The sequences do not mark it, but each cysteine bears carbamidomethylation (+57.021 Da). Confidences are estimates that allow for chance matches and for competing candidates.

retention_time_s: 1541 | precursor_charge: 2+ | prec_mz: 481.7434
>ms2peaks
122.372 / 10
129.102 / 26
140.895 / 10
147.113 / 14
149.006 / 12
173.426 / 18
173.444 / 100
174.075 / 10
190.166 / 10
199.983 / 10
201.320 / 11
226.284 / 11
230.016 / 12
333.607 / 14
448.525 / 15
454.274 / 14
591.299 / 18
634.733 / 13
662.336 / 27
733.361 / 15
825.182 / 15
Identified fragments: 129.102 = y(1)-H2O; 147.113 = y(1); 591.299 = y(5); 662.336 = y(6); 733.361 = y(7)
First choice: QTAAEVSEK - very strong
Modified residues: none | Chemical formula: C39H67N11O17 | Calculated monoisotopic mass: 961.4716 Da | Bond coverage: 4 of 8 | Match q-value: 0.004 | Species: Mus musculus | Precursor neutral mass: 961.472 Da | Order not fixed by the main ion series: Q1-T2, E5-E8

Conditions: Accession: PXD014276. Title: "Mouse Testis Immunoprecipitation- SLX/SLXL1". The sample was prepared from Mus musculus. Experimental condition: material: testis lysate; treatment: SLX/SLXL1 antibody immunoprecipitation. Cleaved with trypsin. Fragmentation type: HCD.